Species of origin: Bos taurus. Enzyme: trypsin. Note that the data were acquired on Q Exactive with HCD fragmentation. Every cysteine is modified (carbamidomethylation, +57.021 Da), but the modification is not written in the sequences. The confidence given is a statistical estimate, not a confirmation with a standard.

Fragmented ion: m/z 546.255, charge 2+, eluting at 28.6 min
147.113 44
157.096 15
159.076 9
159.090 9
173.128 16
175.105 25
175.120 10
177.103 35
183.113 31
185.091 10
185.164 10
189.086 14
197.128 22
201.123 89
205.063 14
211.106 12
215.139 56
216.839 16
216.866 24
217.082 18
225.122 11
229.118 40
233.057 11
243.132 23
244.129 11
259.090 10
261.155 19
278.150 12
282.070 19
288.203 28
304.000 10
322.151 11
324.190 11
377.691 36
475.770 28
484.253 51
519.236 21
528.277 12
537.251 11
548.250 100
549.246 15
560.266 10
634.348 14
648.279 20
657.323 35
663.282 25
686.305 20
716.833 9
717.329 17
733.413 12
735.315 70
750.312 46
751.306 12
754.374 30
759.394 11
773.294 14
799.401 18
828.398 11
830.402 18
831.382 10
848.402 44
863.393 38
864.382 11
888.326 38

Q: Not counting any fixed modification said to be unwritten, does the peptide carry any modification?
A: Yes. Reportable: oxidation on M8.

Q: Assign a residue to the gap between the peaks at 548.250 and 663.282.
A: It works out to 115.032, which fits aspartate (D) (residue mass 115.027).

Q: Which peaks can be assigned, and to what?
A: 175.120: y1 +R, 322.151: y2 +M(ox), 548.250: y4 +PE, 663.282: y5 +D, 750.312: y6 +S, 863.393: y7 +L, 229.118: b2 +EV, 484.253: y4-CH4SO, 211.106: b2-H2O, 324.190: b3-H2O, 201.123: a2, 537.251: parent-H2O^2

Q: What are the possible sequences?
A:
  EVLSDPEM(ox)R	99%

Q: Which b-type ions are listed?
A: b2.